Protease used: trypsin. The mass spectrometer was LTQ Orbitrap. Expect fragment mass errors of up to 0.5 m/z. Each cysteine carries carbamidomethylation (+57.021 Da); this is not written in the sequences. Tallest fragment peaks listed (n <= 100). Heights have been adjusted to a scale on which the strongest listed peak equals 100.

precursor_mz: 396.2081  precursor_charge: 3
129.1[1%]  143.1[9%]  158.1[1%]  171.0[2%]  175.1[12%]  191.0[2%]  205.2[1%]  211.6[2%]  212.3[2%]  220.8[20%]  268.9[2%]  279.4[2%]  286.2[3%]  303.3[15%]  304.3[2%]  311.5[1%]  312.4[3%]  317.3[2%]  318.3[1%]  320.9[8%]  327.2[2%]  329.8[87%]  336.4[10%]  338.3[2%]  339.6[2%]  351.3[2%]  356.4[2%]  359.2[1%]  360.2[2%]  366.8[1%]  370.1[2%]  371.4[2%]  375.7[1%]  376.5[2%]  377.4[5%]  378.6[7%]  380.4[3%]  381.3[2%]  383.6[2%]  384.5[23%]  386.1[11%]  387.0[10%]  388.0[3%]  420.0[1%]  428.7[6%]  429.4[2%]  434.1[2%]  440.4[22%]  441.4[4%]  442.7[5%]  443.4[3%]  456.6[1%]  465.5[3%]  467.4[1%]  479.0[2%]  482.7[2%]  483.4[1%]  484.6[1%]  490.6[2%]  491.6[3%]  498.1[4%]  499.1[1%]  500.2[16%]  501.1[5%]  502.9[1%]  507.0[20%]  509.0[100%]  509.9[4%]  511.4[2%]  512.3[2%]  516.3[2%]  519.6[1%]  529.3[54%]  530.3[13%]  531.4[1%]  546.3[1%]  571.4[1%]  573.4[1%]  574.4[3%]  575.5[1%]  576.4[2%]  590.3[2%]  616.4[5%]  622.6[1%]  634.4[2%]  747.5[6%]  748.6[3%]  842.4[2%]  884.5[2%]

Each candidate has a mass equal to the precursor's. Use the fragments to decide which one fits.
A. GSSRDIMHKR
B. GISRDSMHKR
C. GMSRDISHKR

B; GISRDSMHKR. The b and y ions that match come to 13 for A, 17 for B and 12 for C.

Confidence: almost certain, 99%
Fragment annotation: 509.0 -> y8^2, 329.8 -> y5^2, 529.3 -> b5, 440.4 -> y3, 507.0 -> b9^2, 220.8 -> y3^2, 303.3 -> y2, 530.3 -> b5 iso1, 175.1 -> y1, 143.1 -> a2, 747.5 -> b7, 442.7 -> b8^2, 616.4 -> b6, 441.4 -> y3 iso1, 465.5 -> y7^2, 748.6 -> b7 iso1, 171.0 -> b2, 884.5 -> b8